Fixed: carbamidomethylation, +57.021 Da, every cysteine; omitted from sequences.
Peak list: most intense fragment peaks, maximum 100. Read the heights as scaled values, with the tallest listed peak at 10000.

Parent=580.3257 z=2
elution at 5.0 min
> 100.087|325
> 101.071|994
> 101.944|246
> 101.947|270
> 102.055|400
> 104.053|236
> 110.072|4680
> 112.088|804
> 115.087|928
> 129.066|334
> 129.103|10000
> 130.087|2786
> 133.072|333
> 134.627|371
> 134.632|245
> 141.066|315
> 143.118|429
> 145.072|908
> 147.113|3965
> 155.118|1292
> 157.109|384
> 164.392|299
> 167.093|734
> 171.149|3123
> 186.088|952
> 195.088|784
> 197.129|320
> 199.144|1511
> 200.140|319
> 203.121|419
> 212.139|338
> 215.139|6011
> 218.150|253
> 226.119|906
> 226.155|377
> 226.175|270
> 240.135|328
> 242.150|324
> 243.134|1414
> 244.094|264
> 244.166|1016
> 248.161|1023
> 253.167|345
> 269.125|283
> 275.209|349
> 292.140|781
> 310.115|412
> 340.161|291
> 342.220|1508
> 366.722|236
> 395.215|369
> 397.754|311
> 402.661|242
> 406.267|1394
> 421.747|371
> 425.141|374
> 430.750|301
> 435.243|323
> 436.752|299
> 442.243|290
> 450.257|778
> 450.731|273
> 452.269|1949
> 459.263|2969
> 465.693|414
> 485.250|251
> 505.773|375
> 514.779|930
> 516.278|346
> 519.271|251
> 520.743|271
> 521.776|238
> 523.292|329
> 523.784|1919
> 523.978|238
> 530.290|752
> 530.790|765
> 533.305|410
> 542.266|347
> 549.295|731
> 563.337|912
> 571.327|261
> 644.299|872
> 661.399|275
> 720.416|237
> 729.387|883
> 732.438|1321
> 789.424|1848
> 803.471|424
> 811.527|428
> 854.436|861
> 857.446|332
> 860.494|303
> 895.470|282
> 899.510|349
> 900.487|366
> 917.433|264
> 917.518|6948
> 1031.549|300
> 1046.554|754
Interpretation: LEGGAAKRETK (very high)
PTMs: none; Formula: C48H86N16O17; Precursor error: +1.0 ppm; Share of listed intensity explained: 51%; Backbone bonds with an ion: 9 of 10; Taxon: Mus musculus
Peaks accounted for:
| m/z | ion |
|---|---|
| 147.113 | y1 |
| 248.161 | y2 |
| 533.305 | y4 |
| 661.399 | y5 |
| 732.438 | y6 |
| 366.722 | y6 2+ |
| 803.471 | y7 |
| 860.494 | y8 |
| 430.750 | y8 2+ |
| 917.518 | y9 |
| 459.263 | y9 2+ |
| 1046.554 | y10 |
| 523.784 | y10 2+ |
| 243.134 | b2 |
| 129.103 | y1-H2O |
| 130.087 | y1-NH3 |
| 516.278 | y4-NH3 |
| 421.747 | y8-H2O 2+ |
| 899.510 | y9-H2O |
| 900.487 | y9-NH3 |
| 450.257 | y9-H2O 2+ |
| 514.779 | y10-H2O 2+ |
| 895.470 | b9-NH3 |
| 215.139 | a2 |
| 186.088 | internal GGA |
| 244.094 | internal EGG |
| 102.055 | E immonium |
| 112.088 | R-NH3 immonium |

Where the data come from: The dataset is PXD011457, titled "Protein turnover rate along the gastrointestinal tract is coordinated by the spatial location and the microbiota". Organism of origin: Mus musculus. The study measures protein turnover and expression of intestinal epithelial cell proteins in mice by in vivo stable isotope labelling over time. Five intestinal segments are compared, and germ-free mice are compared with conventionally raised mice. Peptides were produced with trypsin as the protease. Fragmentation technique: HCD.